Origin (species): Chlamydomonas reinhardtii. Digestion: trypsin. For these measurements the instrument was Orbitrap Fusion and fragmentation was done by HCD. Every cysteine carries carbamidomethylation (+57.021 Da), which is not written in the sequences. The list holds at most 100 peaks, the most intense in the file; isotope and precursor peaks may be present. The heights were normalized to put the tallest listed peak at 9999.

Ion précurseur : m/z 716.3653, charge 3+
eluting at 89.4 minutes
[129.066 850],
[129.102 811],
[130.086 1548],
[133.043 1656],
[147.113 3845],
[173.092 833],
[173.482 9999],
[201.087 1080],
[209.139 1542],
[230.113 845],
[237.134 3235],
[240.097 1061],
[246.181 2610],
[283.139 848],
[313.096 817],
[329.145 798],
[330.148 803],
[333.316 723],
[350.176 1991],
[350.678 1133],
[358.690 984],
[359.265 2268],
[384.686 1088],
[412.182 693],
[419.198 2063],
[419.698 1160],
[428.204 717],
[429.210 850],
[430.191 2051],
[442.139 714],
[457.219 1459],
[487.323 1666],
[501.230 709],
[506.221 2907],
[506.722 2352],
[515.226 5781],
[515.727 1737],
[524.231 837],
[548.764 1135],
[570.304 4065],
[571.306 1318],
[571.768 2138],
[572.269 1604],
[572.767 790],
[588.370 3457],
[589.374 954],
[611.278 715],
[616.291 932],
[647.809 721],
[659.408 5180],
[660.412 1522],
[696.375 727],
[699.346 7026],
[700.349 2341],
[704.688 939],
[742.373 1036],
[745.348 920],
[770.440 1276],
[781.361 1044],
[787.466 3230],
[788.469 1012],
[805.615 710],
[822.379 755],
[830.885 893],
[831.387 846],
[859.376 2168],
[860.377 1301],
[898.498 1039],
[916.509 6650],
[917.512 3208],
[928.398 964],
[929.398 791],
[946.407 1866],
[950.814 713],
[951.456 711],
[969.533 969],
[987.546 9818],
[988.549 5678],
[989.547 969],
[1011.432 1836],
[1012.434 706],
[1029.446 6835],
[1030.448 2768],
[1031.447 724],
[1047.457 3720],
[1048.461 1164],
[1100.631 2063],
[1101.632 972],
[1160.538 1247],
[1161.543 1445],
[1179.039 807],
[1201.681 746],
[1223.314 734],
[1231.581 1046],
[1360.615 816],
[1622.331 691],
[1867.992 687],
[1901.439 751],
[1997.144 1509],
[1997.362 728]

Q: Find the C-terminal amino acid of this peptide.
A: Residue: lysine (K).

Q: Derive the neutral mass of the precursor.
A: Subtract 1.00728 from the m/z and multiply the result by 3: 2146.074 Da.

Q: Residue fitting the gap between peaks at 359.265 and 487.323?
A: The two peaks differ by 128.058; this matches glutamine (Q), residue mass 128.059.

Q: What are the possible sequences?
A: HVYGIECSTIAEQATQIVK
Reliability: 99%

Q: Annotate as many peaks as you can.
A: y_1 = 147.113, y_2 = 246.181, y_3 = 359.265, y_4 = 487.323, y_5 = 588.370, y_6 = 659.408, y_7 = 787.466, y_8 = 916.509, y_9 = 987.546, y_10 = 1100.631, y_11 = 1201.681, b_2 = 237.134, b_4 = 457.219, b_5 = 570.304, b_6 = 699.346, b_6(2+) = 350.176, b_7 = 859.376, b_7(2+) = 430.191, b_8 = 946.407, b_9 = 1047.457, b_9(2+) = 524.231, b_10 = 1160.538, b_11 = 1231.581, b_11(2+) = 616.291, b_12 = 1360.615, b_15(2+) = 830.885, b_17(2+) = 951.456, y_1-H2O = 129.102, y_1-NH3 = 130.086, y_7-NH3 = 770.440, y_8-H2O = 898.498, y_9-H2O = 969.533, b_8-H2O = 928.398, b_9-H2O = 1029.446, b_9-H2O(2+) = 515.226, b_10-H2O(2+) = 571.768, a_2 = 209.139, a_7 = 831.387, int AT = 173.092, int AE = 201.087, int TQ = 230.113, int AEQ = 329.145, int QATQ = 429.210, C(cam) immonium = 133.043, b_6(2+) M+1 = 350.678, b_9-H2O(2+) M+1 = 515.727, b_5 M+1 = 571.306, b_10-H2O(2+) M+1 = 572.269, b_10-H2O(2+) M+2 = 572.767, y_5 M+1 = 589.374, y_6 M+1 = 660.412, b_6 M+1 = 700.349, y_7 M+1 = 788.469, b_7 M+1 = 860.377, y_8 M+1 = 917.512, b_8-H2O M+1 = 929.398, y_9 M+1 = 988.549, y_9 M+2 = 989.547, b_9-H2O M+1 = 1030.448, b_9-H2O M+2 = 1031.447, b_9 M+1 = 1048.461, y_10 M+1 = 1101.632, b_10 M+1 = 1161.543